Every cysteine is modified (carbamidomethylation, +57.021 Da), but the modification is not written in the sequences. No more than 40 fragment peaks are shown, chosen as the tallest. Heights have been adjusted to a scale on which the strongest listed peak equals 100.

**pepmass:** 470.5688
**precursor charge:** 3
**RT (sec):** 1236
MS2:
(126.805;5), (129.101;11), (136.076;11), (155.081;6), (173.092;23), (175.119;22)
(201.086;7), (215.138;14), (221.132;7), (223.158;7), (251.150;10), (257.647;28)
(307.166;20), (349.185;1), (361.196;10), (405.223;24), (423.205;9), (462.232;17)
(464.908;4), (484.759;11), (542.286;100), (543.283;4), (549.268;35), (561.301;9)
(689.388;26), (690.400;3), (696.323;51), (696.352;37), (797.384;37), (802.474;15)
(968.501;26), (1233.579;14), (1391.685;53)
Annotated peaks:
y1	175.119
y4	462.232
y5	549.268
y6	696.323
y7	797.384
b3	405.223
b4	542.286
b5++	307.166
b6-H2O	696.352
internal AT-H2O	155.081
internal AT	173.092
First choice: RTFHATFSTADR [secure, 99%]
Mods: none; Calculated mass: 1408.6848 Da; Precursor mass error: -0.1 ppm; Intensity explained: 57%; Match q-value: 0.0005; Taxon: Drosophila melanogaster; Measured neutral mass: 1408.685 Da

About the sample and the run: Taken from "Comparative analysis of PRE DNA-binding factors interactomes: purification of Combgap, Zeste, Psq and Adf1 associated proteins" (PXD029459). organism=Drosophila melanogaster. Experimental condition: strain: S2 cells; material: nuclear extract; extract: immunoprecipitation eluate. The digesting enzyme was trypsin. The spectra were recorded on Orbitrap Fusion Lumos.